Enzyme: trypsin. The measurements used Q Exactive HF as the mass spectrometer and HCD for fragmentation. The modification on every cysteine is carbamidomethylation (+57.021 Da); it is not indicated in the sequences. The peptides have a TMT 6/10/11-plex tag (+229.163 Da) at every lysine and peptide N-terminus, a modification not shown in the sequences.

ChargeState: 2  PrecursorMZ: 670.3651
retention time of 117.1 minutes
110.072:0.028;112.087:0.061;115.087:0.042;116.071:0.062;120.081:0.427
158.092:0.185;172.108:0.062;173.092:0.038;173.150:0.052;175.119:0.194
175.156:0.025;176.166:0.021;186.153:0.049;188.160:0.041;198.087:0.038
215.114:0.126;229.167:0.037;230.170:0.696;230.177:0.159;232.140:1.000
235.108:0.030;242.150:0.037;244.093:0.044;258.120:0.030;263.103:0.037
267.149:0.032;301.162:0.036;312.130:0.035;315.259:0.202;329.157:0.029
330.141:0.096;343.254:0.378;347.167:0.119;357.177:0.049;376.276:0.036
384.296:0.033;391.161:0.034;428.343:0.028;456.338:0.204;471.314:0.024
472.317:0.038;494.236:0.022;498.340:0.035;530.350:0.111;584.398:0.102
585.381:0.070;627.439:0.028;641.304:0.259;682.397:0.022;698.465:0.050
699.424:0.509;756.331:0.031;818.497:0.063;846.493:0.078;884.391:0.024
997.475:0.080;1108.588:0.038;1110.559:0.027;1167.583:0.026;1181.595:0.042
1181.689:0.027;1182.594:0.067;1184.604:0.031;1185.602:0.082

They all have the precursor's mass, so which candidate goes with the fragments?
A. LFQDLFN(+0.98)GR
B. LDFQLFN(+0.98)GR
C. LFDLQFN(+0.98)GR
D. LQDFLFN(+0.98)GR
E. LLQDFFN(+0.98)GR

Answer: E

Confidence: 99%
Explained peaks: 175.119 -> y1, 232.140 -> y2, 347.167 -> y3, 494.236 -> y4, 641.304 -> y5, 756.331 -> y6, 884.391 -> y7, 997.475 -> y8, 343.254 -> b1, 456.338 -> b2, 584.398 -> b3, 699.424 -> b4, 846.493 -> b5, 1108.588 -> b7, 158.092 -> y1-NH3, 215.114 -> y2-NH3, 329.157 -> y3-H2O, 330.141 -> y3-NH3, 682.397 -> b4-NH3, 315.259 -> a1, 428.343 -> a2, 818.497 -> a5, 235.108 -> int(DF-CO), 242.150 -> int(LQ), 244.093 -> int(QD), 263.103 -> int(DF), 357.177 -> int(LQD), 391.161 -> int(QDF), 112.087 -> immonium R-NH3, 120.081 -> immonium F, 230.170 -> intact tag